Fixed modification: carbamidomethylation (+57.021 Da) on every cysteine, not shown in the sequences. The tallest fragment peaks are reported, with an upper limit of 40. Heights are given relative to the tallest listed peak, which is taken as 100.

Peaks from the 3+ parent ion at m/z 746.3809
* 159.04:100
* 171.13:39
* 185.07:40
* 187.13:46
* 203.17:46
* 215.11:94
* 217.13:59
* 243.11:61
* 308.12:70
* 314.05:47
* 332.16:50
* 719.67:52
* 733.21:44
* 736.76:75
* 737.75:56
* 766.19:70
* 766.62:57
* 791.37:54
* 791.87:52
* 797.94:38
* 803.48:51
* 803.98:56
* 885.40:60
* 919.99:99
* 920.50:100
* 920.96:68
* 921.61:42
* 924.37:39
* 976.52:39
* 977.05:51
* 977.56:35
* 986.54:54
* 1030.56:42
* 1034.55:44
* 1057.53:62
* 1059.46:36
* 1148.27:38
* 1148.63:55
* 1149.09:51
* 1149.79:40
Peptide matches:
1. DVVDQGM[Oxidation]TWLLLSYLPSQR 40%
Observed mass: 2236.121 Da
Labelled peaks:
* 159.04:100 "W immonium"
* 171.13:39 "unknown"
* 185.07:40 "unknown"
* 187.13:46 "a2"
* 203.17:46 "unknown"
* 215.11:94 "b2"
* 217.13:59 "unknown"
* 243.11:61 "unknown"
* 308.12:70 "unknown"
* 314.05:47 "b3"
* 332.16:50 "unknown"
* 719.67:52 "unknown"
* 733.21:44 "unknown"
* 736.76:75 "unknown"
* 737.75:56 "unknown"
* 766.19:70 "unknown"
* 766.62:57 "unknown"
* 791.37:54 "unknown"
* 791.87:52 "unknown"
* 797.94:38 "unknown"
* 803.48:51 "unknown"
* 803.98:56 "unknown"
* 885.40:60 "unknown"
* 919.99:99 "unknown"
* 920.50:100 "unknown"
* 920.96:68 "unknown"
* 921.61:42 "unknown"
* 924.37:39 "b16^2"
* 976.52:39 "unknown"
* 977.05:51 "unknown"
* 977.56:35 "unknown"
* 986.54:54 "unknown"
* 1030.56:42 "unknown"
* 1034.55:44 "unknown"
* 1057.53:62 "unknown"
* 1059.46:36 "unknown"
* 1148.27:38 "unknown"
* 1148.63:55 "unknown"
* 1149.09:51 "unknown"
* 1149.79:40 "unknown"

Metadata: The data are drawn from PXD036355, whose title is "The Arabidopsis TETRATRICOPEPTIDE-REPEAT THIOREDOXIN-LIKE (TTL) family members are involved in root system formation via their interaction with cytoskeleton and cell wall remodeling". Source species: Arabidopsis thaliana. Sample conditions: material: seedlings (2-week-old); extract: anti-GFP immunoprecipitate. The protease here was trypsin. Note that the instrument was Orbitrap Fusion. Fragments were measured at unit resolution, so match them within 0.5 m/z.